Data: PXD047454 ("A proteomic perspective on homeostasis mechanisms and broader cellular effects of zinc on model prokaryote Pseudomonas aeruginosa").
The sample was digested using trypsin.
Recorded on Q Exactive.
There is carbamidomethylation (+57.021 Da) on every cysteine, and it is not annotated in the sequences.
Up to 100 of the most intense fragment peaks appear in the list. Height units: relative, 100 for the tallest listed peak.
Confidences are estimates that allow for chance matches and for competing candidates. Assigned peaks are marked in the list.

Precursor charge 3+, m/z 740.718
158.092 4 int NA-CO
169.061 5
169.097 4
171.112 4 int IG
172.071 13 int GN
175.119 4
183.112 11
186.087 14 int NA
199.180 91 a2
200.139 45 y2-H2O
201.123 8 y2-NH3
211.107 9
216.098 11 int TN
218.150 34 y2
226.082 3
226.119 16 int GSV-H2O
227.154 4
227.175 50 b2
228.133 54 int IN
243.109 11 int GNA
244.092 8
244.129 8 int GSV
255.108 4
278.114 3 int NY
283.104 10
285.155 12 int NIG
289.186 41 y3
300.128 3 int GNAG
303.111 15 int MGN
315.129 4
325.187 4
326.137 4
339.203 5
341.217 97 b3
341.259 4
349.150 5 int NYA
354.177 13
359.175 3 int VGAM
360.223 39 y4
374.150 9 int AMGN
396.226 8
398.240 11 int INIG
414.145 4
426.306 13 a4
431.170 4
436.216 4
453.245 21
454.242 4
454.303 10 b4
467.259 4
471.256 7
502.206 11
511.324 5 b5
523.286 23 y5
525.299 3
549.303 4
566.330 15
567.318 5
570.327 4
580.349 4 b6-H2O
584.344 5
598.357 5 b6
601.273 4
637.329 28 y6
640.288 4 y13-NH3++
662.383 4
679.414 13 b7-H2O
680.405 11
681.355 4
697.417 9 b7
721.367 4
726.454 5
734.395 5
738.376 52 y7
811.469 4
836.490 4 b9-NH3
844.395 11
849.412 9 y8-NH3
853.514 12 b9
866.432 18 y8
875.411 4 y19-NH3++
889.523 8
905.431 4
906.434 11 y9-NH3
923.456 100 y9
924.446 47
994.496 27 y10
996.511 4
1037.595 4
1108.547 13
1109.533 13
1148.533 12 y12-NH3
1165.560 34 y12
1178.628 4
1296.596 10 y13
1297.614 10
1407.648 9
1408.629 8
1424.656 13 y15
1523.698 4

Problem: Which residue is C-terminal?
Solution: Lysine, K.

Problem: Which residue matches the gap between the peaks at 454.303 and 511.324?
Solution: The gap amounts to 57.021; the matching residue is glycine (G) at residue mass 57.021.

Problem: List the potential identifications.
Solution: IINIGSVVGAMGNAGQTNYAAAK, 0.99

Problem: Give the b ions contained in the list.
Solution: b2, b3, b4, b5, b6, b7 and b9.

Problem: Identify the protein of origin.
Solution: 3-oxoacyl-[acyl-carrier-protein] reductase FabG (fabG, O54438), residues 136 to 158.